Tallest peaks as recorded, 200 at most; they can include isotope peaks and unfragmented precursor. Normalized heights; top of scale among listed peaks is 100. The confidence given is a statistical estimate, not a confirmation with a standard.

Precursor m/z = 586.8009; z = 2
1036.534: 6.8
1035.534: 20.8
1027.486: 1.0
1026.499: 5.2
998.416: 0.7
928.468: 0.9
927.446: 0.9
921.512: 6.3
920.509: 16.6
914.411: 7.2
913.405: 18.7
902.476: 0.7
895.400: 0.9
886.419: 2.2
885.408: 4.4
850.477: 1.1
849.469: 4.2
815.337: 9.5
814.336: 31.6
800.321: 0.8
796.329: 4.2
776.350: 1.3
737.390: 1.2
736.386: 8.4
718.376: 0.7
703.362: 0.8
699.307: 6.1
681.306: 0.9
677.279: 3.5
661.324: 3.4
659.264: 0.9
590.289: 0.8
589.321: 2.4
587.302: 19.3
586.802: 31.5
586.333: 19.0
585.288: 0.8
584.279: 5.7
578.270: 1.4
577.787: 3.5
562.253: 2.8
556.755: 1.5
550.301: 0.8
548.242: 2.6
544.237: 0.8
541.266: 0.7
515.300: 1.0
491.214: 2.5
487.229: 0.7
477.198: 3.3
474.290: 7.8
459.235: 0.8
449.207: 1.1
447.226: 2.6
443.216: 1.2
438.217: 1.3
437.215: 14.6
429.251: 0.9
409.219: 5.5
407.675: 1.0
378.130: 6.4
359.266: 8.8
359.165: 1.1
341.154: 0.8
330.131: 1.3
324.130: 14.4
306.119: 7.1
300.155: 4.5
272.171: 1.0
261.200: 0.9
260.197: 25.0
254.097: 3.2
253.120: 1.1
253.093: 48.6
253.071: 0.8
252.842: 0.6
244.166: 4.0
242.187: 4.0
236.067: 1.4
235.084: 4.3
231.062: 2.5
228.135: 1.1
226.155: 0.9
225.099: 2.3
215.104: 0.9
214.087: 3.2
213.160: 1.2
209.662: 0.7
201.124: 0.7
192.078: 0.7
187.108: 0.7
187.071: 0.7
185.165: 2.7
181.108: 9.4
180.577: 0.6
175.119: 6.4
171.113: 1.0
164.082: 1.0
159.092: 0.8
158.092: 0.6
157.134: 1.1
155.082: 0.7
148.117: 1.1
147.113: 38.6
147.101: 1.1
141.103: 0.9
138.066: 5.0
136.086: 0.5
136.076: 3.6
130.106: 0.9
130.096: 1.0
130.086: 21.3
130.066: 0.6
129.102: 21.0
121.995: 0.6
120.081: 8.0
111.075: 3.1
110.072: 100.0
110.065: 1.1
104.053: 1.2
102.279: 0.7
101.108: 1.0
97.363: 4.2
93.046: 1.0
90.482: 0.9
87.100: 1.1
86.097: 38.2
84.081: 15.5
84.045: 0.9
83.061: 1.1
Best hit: HDAIFDDVLK (0.99)
PTMs: none
Elemental formula: C53H81N13O17
Calculated mass: 1171.5873 Da
Intensity explained: 85%
Organism: Paracoccus denitrificans
Measured neutral mass: 1171.587 Da
Stretches of unproven order: none
Interpreted peaks:
  84.081 immonium K-NH3
  86.097 immonium L/I
  87.100 immonium L/I 13C
  101.108 immonium K
  110.072 immonium H
  111.075 immonium H 13C
  120.081 immonium F
  129.102 y1-H2O+
  130.086 y1-NH3+
  147.113 y1+
  148.117 y1+ 13C
  185.165 int. VL-CO
  187.071 int. DA
  187.108 int. DV-CO
  213.160 int. VL
  215.104 int. DV
  225.099 a2+
  231.062 int. DD
  235.084 b2-H2O+
  242.187 y2-H2O+
  253.093 b2+
  254.097 b2+ 13C
  260.197 y2+
  261.200 y2+ 13C
  300.155 int. DAI
  306.119 b3-H2O+
  324.130 b3+
  330.131 int. DDV
  341.154 b6-H2O++
  359.266 y3+
  378.130 int. FDD
  407.675 b7++
  409.219 a4+
  437.215 b4+
  438.217 b4+ 13C
  443.216 int. DDVL
  447.226 int. DAIF
  474.290 y4+
  477.198 int. FDDV
  491.214 int. IFDD
  584.279 b5+
  585.288 b5+ 13C
  586.802 parent++
  587.302 parent++ 13C
  589.321 y5+
  681.306 b6-H2O+
  699.307 b6+
  718.376 y6-H2O+
  736.386 y6+
  737.390 y6+ 13C
  796.329 b7-H2O+
  814.336 b7+
  815.337 b7+ 13C
  849.469 y7+
  850.477 y7+ 13C
  885.408 a8+
  886.419 a8+ 13C
  895.400 b8-H2O+
  913.405 b8+
  914.411 b8+ 13C
  920.509 y8+
  921.512 y8+ 13C
  1026.499 b9+
  1035.534 y9+
  1036.534 y9+ 13C

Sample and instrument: Biological source: Paracoccus denitrificans SD1. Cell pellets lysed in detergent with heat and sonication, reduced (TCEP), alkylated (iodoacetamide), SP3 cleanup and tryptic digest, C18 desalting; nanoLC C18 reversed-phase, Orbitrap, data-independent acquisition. Experimental condition: material: cells. Proteolytic enzyme: trypsin. MS2 spectra: HCD, acquired on Orbitrap Exploris 480.